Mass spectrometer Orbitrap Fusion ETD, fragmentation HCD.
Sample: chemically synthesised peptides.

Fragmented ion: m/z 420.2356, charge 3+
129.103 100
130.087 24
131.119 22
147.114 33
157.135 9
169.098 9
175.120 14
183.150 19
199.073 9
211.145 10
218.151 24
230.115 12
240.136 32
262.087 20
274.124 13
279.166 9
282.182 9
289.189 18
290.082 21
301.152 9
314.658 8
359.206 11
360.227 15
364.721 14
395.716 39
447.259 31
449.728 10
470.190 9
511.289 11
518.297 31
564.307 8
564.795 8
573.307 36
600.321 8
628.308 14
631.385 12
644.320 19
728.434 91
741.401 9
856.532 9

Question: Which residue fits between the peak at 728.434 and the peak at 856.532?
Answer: That is a gap of 128.098, so it matches lysine (K) (residue mass 128.095).

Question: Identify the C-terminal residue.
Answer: Lysine, written K.

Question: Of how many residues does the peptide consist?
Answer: 12 residues.

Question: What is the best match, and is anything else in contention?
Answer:
  LC(+57.02)EKPLASAAAK (confident, 99%)

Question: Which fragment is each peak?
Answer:
147.114 y1
218.151 y2
289.189 y3
360.227 y4
447.259 y5
518.297 y6
631.385 y7
728.434 y8
364.721 y8^2
856.532 y9
573.307 y11^2
274.124 b2
314.658 b5^2
741.401 b6
129.103 y1-H2O
130.087 y1-NH3
564.307 y11-H2O^2
564.795 y11-NH3^2
183.150 internal PL-CO
211.145 internal PL
230.115 internal ASA
262.087 internal C(+57.02)E-CO
282.182 internal PLA
290.082 internal C(+57.02)E
301.152 internal ASAA
511.289 internal PLASAA

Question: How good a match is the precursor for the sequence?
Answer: With a calculated m/z of 420.2323, the error comes to +7.8 ppm.

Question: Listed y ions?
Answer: y1, y2, y3, y4, y5, y6, y7, y8, y9 and y11.

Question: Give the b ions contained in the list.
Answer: b2, b5 and b6.

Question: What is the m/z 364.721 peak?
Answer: At m/z 364.721 the ion is y8^2, which denotes the last 8 residues (PLASAAAK), charge 2+.